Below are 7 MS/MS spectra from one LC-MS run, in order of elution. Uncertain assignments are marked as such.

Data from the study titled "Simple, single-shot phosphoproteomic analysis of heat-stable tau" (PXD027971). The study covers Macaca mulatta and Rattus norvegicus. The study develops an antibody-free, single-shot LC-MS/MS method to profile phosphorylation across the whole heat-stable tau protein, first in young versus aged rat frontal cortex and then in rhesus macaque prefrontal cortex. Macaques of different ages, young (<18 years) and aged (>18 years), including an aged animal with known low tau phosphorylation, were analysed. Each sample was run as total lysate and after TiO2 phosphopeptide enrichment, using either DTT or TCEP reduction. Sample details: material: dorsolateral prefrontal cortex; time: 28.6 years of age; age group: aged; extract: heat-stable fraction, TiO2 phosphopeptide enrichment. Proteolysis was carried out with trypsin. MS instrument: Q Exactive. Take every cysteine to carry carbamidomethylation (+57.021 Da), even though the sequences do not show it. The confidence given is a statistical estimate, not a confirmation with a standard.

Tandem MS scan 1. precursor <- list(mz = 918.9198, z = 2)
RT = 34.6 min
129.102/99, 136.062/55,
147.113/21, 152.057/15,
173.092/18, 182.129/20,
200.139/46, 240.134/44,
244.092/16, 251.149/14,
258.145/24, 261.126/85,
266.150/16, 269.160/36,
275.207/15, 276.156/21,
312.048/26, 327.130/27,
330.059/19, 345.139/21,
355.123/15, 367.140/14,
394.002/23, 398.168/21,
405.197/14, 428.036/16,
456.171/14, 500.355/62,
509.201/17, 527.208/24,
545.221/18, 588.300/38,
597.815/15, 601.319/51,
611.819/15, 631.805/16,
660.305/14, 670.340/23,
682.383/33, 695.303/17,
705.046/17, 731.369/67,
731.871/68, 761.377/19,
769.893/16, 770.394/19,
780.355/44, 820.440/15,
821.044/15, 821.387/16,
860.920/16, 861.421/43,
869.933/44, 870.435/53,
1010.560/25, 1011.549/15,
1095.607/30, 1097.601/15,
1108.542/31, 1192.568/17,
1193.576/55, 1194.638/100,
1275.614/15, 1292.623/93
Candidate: AEDGATPSPSNET[Phospho]PKKK
Chance of being right: 90%
Next best: AEDGATPSPS[Phospho]NETPKKK (confidence 5%)
Chemical formula: C73H122N21O32P
Order not shown by the fragments: A1-T6, P7-S8, P9-T13, P14-K15
Fragment ions (best match): 129.102 y(1)-18, 147.113 y(1), 173.092 a(2), 244.092 int. DGA, 275.207 y(2), 345.139 int. DGAT, 355.123 b(4)-18, 500.355 y(4), 527.208 b(6)-18, 545.221 b(6), 769.893 y(15)-98^2, 770.394 y(15)-98^2 isotope, 869.933 parent-98^2, 870.435 parent-98^2 isotope, 1010.560 y(9)-98, 1097.601 y(10)-98, 1108.542 y(9), 1194.638 y(11)-98, 1292.623 y(11)

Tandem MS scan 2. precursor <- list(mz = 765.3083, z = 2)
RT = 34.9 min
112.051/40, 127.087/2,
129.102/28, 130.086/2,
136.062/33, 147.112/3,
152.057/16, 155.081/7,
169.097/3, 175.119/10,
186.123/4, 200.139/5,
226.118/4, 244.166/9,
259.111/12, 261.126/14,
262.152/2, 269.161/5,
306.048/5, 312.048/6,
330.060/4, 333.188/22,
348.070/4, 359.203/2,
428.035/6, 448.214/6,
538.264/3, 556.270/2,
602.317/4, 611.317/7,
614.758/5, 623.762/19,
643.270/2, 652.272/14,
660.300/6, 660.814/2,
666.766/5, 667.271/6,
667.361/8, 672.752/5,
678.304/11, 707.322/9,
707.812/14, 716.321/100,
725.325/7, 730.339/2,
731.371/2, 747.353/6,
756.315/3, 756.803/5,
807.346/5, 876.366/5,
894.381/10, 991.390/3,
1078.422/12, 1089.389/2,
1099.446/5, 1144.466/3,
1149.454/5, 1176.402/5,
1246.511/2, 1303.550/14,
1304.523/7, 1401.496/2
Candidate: KGPASDS[Phospho]ETEDASR
Chance of being right: 90%
Next best: KGPAS[Phospho]DSETEDASR (confidence 10%)
Chemical formula: C56H93N18O30P
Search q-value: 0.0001
Order not shown by the fragments: K1-G2, P3-A4, S5-D6, T9-E10
Fragment ions (best match): 127.087 int. GP-28, 155.081 int. GP, 169.097 b(2)-17, 175.119 y(1), 186.123 b(2), 226.118 int. GPA, 262.152 y(2), 333.188 y(3), 448.214 y(4), 538.264 b(6)-18, 556.270 b(6), 623.762 y(12)-98^2, 652.272 y(13)-98^2, 660.300 y(6)-18, 672.752 y(12)^2, 678.304 y(6), 716.321 parent-98^2, 756.803 parent-17^2, 807.346 y(7), 876.366 y(8)-98, 991.390 y(9)-98, 1078.422 y(10)-98, 1099.446 b(11)-98, 1149.454 y(11)-98, 1176.402 y(10), 1246.511 y(12)-98, 1303.550 y(13)-98

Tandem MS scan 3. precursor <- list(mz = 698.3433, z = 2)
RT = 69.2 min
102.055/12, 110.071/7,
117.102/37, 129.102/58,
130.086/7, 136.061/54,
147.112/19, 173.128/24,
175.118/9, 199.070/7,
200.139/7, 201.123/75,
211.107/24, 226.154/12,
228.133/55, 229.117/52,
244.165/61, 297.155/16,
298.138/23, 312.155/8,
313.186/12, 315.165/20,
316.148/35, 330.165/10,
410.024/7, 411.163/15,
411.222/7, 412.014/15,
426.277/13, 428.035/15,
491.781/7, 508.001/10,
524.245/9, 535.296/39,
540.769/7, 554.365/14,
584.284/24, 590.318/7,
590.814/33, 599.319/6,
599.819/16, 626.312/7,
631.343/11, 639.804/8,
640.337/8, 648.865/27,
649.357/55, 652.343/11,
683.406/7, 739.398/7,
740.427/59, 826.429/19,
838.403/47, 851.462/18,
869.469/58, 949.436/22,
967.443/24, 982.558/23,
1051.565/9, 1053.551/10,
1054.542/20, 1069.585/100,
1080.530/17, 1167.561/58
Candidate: EVSLPRGAFS[Phospho]PR
Chance of being right: 90%
Chemical formula: C58H95N18O20P
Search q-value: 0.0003
Order not shown by the fragments: E1-V2, P5-P11
Fragment ions: 102.055 a(1), 175.118 y(1), 201.123 a(2), 211.107 b(2)-18, 229.117 b(2), 298.138 b(3)-18, 316.148 b(3), 411.222 b(4)-18, 491.781 y(9)-98^2, 535.296 y(10)-98^2, 540.769 y(9)^2, 584.284 y(10)^2, 649.357 parent-98^2, 869.469 y(8)-98, 949.436 y(8)-18, 967.443 y(8), 982.558 y(9)-98, 1069.585 y(10)-98, 1080.530 y(9), 1167.561 y(10)

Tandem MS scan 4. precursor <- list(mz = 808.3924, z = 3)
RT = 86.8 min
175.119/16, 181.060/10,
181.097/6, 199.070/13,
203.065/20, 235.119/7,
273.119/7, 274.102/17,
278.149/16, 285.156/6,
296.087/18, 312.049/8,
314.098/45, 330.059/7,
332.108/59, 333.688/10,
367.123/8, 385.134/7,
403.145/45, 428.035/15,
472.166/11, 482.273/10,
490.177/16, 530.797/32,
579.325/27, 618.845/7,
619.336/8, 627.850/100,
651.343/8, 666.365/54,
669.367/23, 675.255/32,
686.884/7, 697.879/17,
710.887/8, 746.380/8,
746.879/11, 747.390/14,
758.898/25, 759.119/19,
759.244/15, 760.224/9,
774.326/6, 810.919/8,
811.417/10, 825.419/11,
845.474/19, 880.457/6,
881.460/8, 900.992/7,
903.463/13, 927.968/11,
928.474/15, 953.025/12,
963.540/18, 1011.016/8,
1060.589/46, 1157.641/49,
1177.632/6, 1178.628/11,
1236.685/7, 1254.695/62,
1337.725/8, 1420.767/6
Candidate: [Acetyl]-SSDASQGVITT[Phospho]PPPPSIPHKER
Chance of being right: 99%
Chemical formula: C101H164N29O38P
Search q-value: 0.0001
Order not shown by the fragments: S1-D3, I9-T11, P15-I17, P18-E21
Fragment ions: 175.119 y(1), 199.070 b(2)-18, 203.065 int. SD, 235.119 int. PH, 273.119 int. SQG, 274.102 int. SDA, 285.156 int. QGV, 314.098 b(3)-18, 332.108 b(3), 333.688 y(5)^2, 385.134 b(4)-18, 403.145 b(4), 472.166 b(5)-18, 482.273 y(8)^2, 490.177 b(5), 530.797 y(9)^2, 579.325 y(10)^2, 618.845 y(11)-18^2, 619.336 y(11)-17^2, 627.850 y(11)^2, 666.365 y(5), 669.367 y(12)-98^2, 675.255 b(7), 774.326 b(8), 825.419 y(14)^2, 903.463 y(16)^2, 963.540 y(8), 1011.016 y(18)^2, 1060.589 y(9), 1157.641 y(10), 1236.685 y(11)-18, 1254.695 y(11), 1337.725 y(12)-98

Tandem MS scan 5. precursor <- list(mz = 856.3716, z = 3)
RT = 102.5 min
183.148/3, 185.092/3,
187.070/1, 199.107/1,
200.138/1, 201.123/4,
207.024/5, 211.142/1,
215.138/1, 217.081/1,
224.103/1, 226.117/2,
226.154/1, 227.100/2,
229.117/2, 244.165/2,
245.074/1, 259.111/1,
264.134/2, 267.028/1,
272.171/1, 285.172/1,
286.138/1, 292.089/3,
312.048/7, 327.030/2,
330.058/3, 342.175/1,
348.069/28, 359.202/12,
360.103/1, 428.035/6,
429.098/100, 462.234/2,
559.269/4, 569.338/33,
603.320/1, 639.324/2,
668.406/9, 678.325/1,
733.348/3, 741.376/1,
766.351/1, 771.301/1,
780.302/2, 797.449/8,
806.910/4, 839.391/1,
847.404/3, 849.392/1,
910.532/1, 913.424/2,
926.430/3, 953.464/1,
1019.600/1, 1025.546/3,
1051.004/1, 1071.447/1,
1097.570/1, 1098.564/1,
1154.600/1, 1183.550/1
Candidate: VADAKGDS[Phospho]ESEEDEDLEVPIPSR
Chance of being right: 45%
Next best: VADAKGDSES[Phospho]EEDEDLEVPIPSR (confidence 45%)
Fragment ions (best match): 285.172 y(5)^2, 286.138 b(3), 342.175 y(3)-17, 359.202 y(3), 360.103 int. DED, 569.338 y(5), 668.406 y(6), 780.302 b(15)-98^2, 797.449 y(7), 910.532 y(8), 1071.447 b(11)-98, 1154.600 y(10)

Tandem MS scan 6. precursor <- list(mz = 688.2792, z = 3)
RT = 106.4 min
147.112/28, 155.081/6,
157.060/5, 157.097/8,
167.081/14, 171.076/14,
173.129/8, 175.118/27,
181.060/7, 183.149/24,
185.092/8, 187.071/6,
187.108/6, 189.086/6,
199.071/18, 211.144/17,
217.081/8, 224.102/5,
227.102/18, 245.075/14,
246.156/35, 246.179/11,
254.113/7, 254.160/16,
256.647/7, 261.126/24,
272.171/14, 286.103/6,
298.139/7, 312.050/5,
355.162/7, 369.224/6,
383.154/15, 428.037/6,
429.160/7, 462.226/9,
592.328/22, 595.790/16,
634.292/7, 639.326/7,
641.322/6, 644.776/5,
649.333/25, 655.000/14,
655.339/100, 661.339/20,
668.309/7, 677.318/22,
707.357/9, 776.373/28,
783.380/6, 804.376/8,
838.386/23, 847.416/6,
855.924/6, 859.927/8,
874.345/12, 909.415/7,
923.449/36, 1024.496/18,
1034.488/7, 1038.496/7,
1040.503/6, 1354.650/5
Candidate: ESSPLYS[Phospho]PTFS[Phospho]DSTSAVK
Chance of being right: 95%
Chemical formula: C83H129N19O38P2
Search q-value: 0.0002
Order not shown by the fragments: E1-S2, S3-Y6, S7-F10, S13-A16
Fragment ions: 147.112 y(1), 189.086 a(2), 199.071 b(2)-18, 217.081 b(2), 246.179 y(2), 286.103 b(3)-18, 383.154 b(4)-18, 429.160 y(8)-17^2, 462.226 y(9)-98^2, 592.328 y(6), 644.776 y(12)-98^2, 677.318 b(6), 707.357 y(7), 776.373 y(8)-98, 874.345 y(8), 923.449 y(9)-98, 1024.496 y(10)-98

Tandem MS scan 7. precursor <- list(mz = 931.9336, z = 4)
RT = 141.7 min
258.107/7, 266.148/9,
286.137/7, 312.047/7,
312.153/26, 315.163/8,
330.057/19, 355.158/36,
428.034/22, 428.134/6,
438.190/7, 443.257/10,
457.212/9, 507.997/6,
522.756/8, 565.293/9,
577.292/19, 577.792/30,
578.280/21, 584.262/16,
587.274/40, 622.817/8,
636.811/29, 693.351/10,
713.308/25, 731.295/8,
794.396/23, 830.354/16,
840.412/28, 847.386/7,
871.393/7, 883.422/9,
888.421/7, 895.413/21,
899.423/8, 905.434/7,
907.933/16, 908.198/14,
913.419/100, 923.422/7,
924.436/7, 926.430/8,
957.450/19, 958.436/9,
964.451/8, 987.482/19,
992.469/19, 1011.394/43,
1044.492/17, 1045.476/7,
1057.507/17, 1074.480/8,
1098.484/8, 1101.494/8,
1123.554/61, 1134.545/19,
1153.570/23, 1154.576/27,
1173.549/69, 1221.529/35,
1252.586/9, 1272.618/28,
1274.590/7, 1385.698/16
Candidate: VGGTKPAGGDFGEVLNSAANASATTTEPLPEQTQES[Phospho]L
Chance of being right: 65%
Next best: VGGTKPAGGDFGEVLNSAANASATTTEPLPEQT[Phospho]QESL (confidence 20%)
Fragment ions (best match): 258.107 int. EQ, 286.137 int. GEV, 315.163 b(4), 355.158 int. PEQ, 428.134 y(3), 443.257 b(5), 522.756 b(12)^2, 565.293 int. PLPEQ, 584.262 int. PEQTQ, 587.274 b(13)^2, 636.811 b(14)^2, 693.351 b(15)^2, 713.308 int. PEQTQE, 840.412 b(10), 913.419 y(8)-98, 987.482 b(11), 992.469 b(22)-17^2, 1011.394 y(8), 1044.492 b(12), 1123.554 y(10)-98, 1173.549 b(13), 1221.529 y(10), 1252.586 b(27)^2, 1272.618 b(14), 1385.698 b(15)